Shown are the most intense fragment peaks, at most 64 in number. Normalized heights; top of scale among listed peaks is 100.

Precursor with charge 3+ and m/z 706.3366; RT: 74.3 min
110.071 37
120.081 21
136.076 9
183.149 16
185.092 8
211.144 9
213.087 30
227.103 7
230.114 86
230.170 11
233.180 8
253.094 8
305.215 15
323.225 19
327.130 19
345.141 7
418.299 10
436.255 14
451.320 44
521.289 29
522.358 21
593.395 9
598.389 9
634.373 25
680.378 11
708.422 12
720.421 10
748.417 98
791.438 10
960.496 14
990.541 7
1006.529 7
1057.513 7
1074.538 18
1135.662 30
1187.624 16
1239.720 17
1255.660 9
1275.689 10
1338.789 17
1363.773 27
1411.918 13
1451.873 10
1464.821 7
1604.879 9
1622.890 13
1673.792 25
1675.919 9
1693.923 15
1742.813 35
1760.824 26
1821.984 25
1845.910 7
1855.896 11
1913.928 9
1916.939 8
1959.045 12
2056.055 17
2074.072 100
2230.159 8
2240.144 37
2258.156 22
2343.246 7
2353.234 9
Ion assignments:
mz,ion
230.114,y2 +PN
345.141,y3 +D
521.289,b2 +(tmtpro)-TD
634.373,b3 +L
748.417,b4 +N
960.496,b6 +PD
1074.538,b7 +N
1187.624,b8 +L
213.087,y2-NH3
327.130,y3-H2O
1057.513,b7-NH3
720.421,a4
305.215,whole tag
Match: (tmtpro)-TDLNPDNLQGGDDLDPN
Reliability: 99%
Could also be: none close
Modified residues: a TMTpro tag on the N-terminus; Elemental formula: C81[13C]7H138N22[15N]2O36; Error: -0.1 ppm; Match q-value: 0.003; Protein's organism: Rattus norvegicus; Residues whose order the peaks leave open: T1-D2, P5-D6, Q9-L14, P16-N17

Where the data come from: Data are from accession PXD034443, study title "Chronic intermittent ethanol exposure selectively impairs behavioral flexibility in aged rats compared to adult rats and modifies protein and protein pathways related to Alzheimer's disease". In terms of species, the sample is from Rattus norvegicus. Experimental condition: material: hippocampus; time: aged (70 weeks old at start); tmt mix: ethanol gavage and water gavage rats; fraction: 4. Digestion of the proteins employed trypsin. Acquired on Q Exactive HF.